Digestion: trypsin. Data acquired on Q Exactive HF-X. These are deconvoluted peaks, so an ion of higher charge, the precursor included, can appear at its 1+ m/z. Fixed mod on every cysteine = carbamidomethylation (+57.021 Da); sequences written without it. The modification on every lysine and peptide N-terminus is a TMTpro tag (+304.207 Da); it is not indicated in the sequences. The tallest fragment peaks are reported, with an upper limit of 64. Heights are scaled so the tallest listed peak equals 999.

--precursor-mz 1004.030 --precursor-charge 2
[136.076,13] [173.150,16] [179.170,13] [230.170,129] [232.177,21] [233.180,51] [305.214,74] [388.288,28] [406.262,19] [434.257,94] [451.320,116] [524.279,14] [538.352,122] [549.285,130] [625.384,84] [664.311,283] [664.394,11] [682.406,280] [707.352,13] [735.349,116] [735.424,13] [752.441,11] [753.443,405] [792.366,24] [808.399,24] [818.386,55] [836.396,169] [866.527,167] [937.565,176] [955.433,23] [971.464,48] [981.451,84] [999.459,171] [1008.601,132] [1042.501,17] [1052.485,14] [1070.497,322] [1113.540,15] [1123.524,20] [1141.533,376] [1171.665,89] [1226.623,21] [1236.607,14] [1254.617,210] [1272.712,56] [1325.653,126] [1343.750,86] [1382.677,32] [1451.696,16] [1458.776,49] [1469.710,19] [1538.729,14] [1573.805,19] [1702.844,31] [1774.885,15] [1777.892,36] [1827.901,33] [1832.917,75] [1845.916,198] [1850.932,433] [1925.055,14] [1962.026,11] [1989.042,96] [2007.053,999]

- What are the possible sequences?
  EDDATYAAIAGSSK
Estimated confidence: very strong

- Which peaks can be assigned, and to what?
  imm(Y) = 136.076, intact tag = 305.214, a1 = 406.262, b1 = 434.257, y1 = 451.320, y2 = 538.352, b2 = 549.285, y3 = 625.384, b3 = 664.311, y4-H2O = 664.394, y4 = 682.406, a4 = 707.352, b4 = 735.349, y5 = 753.443, a5 = 808.399, b5-H2O = 818.386, b5 = 836.396, y6 = 866.527, y7 = 937.565, a6 = 971.464, b6-H2O = 981.451, b6 = 999.459, y8 = 1008.601, a7 = 1042.501, b7-H2O = 1052.485, b7 = 1070.497, a8 = 1113.540, b8-H2O = 1123.524, b8 = 1141.533, y9 = 1171.665, a9 = 1226.623, b9-H2O = 1236.607, b9 = 1254.617, y10 = 1272.712, b10 = 1325.653, y11 = 1343.750, b11 = 1382.677, b12-H2O = 1451.696, y12 = 1458.776, b12 = 1469.710, b13-H2O = 1538.729, y13 = 1573.805, precursor = 2007.053

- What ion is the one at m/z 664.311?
  m/z 664.311 represents b3, namely the first 3 residues (EDD), charge 1+.

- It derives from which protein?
  Myosin-binding protein C, cardiac-type-like (LOC103067958, A0A9F2R9T7), residues 74 to 87.

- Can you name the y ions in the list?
  y1, y2, y3, y4, y5, y6, y7, y8, y9, y10, y11, y12 and y13.